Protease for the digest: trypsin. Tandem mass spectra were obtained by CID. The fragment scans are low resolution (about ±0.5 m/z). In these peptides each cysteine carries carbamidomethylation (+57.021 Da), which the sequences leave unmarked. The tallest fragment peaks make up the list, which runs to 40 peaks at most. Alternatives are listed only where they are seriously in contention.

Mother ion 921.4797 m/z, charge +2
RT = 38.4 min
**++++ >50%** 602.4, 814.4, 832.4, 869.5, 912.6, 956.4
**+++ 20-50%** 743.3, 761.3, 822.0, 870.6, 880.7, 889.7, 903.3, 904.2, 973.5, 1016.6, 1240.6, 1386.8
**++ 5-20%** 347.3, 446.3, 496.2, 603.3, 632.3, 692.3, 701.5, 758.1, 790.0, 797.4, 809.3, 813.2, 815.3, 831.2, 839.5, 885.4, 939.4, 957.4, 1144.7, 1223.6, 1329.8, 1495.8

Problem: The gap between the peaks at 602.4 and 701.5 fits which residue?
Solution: The separation is 99.1, consistent with valine (V) at residue mass 99.1.

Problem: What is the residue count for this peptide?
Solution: 18 residues.

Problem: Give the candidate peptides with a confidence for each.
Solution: QAQQGGQQM(ox)PAVGVVTVK (high)

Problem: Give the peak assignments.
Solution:
mz,ion
347.3,y(3)
446.3,y(4)
496.2,b(5)-NH3
602.4,y(6)
603.3,y(6) iso1
701.5,y(7)
758.1,y(15)++
809.3,b(8)-NH3
822.0,y(16)++
869.5,y(9)
870.6,y(9) iso1
912.6,prec-H2O++
956.4,b(9)-NH3
957.4,b(9)-NH3 iso1
973.5,b(9)
1016.6,y(10)
1144.7,y(11)
1223.6,b(12)-NH3
1240.6,b(12)
1329.8,y(13)
1386.8,y(14)
1495.8,b(15)